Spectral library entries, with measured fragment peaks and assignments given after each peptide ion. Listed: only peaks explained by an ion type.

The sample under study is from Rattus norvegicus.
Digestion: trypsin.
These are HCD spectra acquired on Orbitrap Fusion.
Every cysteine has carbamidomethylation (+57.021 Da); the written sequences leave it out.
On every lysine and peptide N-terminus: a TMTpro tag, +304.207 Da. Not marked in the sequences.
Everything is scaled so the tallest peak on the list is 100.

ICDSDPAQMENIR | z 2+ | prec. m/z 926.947
- [175.119,16] (y1)
- [271.176,3] (y2-NH3)
- [288.203,5] (y2)
- [297.156,10] (int PAQ)
- [305.214,25] (intact tag)
- [385.220,3] (y3-NH3)
- [390.303,16] (a1)
- [402.246,12] (y3)
- [418.299,21] (b1)
- [531.287,3] (y4)
- [557.238,4] (int PAQME)
- [578.329,3] (b2)
- [662.329,3] (y5)
- [671.281,3] (int PAQMEN)
- [693.356,10] (b3)
- [895.414,25] (b5)
- [941.453,3] (y8-NH3)
- [958.477,100] (y8)
- [1063.506,3] (b7)
- [1073.502,2] (y9)
- [1074.504,3] (y9 M+1)
- [1160.535,7] (y10)
Estimated confidence: 99%

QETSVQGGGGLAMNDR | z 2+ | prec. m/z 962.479
- [158.092,11] (y1-NH3)
- [175.119,100] (y1)
- [290.145,9] (y2)
- [305.214,41] (intact tag)
- [387.162,24] (y3-NH3)
- [404.189,10] (y3)
- [405.278,30] (a1)
- [433.273,60] (b1)
- [518.202,9] (y4-NH3)
- [534.321,11] (a2)
- [562.315,36] (b2)
- [606.266,13] (y5)
- [663.363,28] (b3)
- [732.386,12] (b4-H2O)
- [750.395,42] (b4)
- [776.371,8] (y7)
- [831.452,11] (b5-H2O)
- [849.462,17] (b5)
- [947.435,23] (y10)
- [953.974,11] (precursor-NH3++)
- [977.521,12] (b6)
- [1058.471,10] (y11-NH3)
- [1075.495,17] (y11)
- [1076.497,22] (y11 M+1)
- [1261.594,8] (y13)
- [1362.642,11] (y14)
- [1491.686,8] (y15)
Estimated confidence: 99%

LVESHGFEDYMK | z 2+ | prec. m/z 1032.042
- [225.098,11] (int SH)
- [305.214,62] (intact tag)
- [390.304,32] (a1)
- [418.299,100] (b1)
- [451.320,73] (y1)
- [489.372,11] (a2)
- [517.367,55] (b2)
- [582.360,21] (y2)
- [618.415,18] (a3)
- [646.409,67] (b3)
- [659.833,12] (b9++)
- [665.825,9] (y8++)
- [705.446,11] (a4)
- [733.442,41] (b4)
- [745.423,38] (y3)
- [842.504,17] (a5)
- [860.449,16] (y4)
- [870.499,34] (b5)
- [927.521,16] (b6)
- [989.492,14] (y5)
- [1074.590,17] (b7)
- [1193.581,38] (y7)
- [1203.632,22] (b8)
- [1318.657,31] (b9)
Estimated confidence: 99%